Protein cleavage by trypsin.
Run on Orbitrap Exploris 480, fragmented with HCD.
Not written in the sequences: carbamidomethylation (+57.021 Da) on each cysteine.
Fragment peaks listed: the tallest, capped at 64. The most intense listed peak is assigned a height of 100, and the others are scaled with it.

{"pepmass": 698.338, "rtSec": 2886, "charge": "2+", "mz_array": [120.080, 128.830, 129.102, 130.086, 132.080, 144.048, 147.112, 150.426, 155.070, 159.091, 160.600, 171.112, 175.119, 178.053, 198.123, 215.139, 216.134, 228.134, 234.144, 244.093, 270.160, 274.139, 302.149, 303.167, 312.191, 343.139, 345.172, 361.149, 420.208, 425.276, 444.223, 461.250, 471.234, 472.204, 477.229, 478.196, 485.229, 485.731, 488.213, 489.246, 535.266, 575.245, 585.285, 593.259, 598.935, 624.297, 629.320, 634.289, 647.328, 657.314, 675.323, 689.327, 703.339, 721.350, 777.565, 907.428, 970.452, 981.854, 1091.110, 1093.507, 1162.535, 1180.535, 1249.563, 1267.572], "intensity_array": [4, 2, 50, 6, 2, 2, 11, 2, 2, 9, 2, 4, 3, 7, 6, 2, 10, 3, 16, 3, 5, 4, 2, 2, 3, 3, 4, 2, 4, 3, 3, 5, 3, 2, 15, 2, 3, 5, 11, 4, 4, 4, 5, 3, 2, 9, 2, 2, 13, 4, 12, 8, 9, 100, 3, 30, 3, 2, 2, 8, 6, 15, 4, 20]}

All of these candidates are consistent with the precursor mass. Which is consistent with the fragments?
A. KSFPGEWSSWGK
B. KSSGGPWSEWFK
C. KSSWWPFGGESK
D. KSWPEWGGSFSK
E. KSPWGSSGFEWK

Which one? C, KSSWWPFGGESK. Looking at matched b and y ions, we get 6 for A, 8 for B, 17 for C, 8 for D and 6 for E.

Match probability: 0.99
What each peak is: imm(F) (120.080), y1-H2O (129.102), y1-NH3 (130.086), y1 (147.112), imm(W) (159.091), b2-H2O (198.123), b2 (216.134), y2 (234.144), int. GGE (244.093), int. PFG (302.149), b3 (303.167), int. SSW-H2O (343.139), y3-H2O (345.172), int. SSW (361.149), y4 (420.208), a4 (461.250), b4-H2O (471.234), y5 (477.229), int. PFGGE (488.213), b4 (489.246), int. PFGGES (575.245), y6 (624.297), y11++ (634.289), a5 (647.328), b5-H2O (657.314), b5 (675.323), precursor-H2O++ (689.327), y7-H2O (703.339), y7 (721.350), y8 (907.428), y9 (1093.507), b10 (1162.535), y10 (1180.535), b11 (1249.563), y11 (1267.572)